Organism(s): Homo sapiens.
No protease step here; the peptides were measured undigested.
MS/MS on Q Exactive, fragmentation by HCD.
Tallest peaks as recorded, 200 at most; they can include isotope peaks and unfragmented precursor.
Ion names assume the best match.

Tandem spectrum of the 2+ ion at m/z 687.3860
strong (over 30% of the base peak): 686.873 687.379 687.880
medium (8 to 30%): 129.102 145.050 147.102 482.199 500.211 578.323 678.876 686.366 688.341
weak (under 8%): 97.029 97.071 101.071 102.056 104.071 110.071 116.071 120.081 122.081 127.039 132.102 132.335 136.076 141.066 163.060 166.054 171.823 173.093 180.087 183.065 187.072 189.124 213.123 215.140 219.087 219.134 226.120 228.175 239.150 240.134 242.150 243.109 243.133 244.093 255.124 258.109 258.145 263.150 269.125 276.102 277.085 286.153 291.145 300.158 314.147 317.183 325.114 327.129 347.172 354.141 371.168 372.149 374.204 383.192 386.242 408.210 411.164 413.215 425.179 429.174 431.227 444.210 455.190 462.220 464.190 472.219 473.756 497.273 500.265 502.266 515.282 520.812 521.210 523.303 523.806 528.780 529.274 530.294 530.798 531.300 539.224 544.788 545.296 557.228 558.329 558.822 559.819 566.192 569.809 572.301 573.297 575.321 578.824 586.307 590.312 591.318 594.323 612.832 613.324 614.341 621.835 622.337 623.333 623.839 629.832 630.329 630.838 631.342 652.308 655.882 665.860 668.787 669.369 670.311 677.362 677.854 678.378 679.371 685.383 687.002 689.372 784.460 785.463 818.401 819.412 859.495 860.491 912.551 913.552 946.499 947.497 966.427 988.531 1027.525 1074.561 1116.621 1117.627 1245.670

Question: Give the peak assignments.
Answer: 101.071 -> immonium Q | 102.056 -> immonium E | 132.102 -> y1 | 219.134 -> y2 | 240.134 -> b2-H2O | 258.145 -> b2 | 386.242 -> b3 | 444.210 -> y4-H2O | 462.220 -> y4 | 497.273 -> b4-H2O | 515.282 -> b4 | 520.812 -> b9^2+ | 558.822 -> y10^2+ | 569.809 -> b10-NH3^2+ | 572.301 -> b5 | 573.297 -> y5-NH3 | 578.323 -> b10^2+ | 578.824 -> b10^2+ isotope | 590.312 -> y5 | 591.318 -> y5 isotope | 612.832 -> b11-H2O^2+ | 613.324 -> b11-NH3^2+ | 614.341 -> y11-H2O^2+ | 621.835 -> b11^2+ | 622.337 -> b11^2+ isotope | 623.333 -> y11^2+ | 623.839 -> y11^2+ isotope | 678.378 -> p-H2O^2+ | 678.876 -> p-NH3^2+ | 685.383 -> b6 | 689.372 -> y6 | 784.460 -> b7 | 785.463 -> b7 isotope | 859.495 -> y8 | 860.491 -> y8 isotope | 912.551 -> b8 | 913.552 -> b8 isotope | 988.531 -> y9 | 1116.621 -> y10 | 1117.627 -> y10 isotope | 1245.670 -> y11

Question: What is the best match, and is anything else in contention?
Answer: KEKEGIVKQDSL
Conf.: secure

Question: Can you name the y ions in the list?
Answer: y1, y2, y4, y5, y6, y8, y9, y10 and y11.

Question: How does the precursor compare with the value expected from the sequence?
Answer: The calculated m/z is 687.3854, so the error is +0.9 ppm.